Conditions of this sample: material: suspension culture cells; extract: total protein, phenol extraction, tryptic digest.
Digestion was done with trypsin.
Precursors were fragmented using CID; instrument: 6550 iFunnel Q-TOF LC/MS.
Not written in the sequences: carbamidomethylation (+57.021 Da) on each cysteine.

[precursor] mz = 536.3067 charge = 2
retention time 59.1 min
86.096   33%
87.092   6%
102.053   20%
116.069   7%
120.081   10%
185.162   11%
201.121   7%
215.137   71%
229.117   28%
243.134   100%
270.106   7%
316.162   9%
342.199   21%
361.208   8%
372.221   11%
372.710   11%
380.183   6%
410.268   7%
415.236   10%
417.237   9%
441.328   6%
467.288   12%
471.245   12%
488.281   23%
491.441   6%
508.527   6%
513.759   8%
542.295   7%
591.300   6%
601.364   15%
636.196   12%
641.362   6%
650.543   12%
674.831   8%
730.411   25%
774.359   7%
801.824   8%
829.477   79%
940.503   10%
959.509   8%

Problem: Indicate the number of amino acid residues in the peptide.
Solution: A total of 9 residues.

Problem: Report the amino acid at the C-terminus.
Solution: Arginine (R).

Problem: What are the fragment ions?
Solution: 86.096 = imm(L/I); 102.053 = imm(E); 201.121 = int(EV-CO); 215.137 = a2; 229.117 = int(EV); 243.134 = b2; 342.199 = b3; 415.236 = y7++; 471.245 = b4; 488.281 = y4; 601.364 = y5; 730.411 = y6; 829.477 = y7; 940.503 = y8-H2O

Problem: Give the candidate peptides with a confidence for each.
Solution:
- LEVELAELR: near certain

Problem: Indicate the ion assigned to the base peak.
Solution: At m/z 243.134: b2, corresponding to the first 2 residues (LE), charge 1+.

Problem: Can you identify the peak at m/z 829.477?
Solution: The peak at m/z 829.477 comes from y7, that is, the last 7 residues (VELAELR), charge 1+.

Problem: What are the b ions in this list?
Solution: b2, b3 and b4.

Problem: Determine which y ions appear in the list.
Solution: y4, y5, y6 and y7.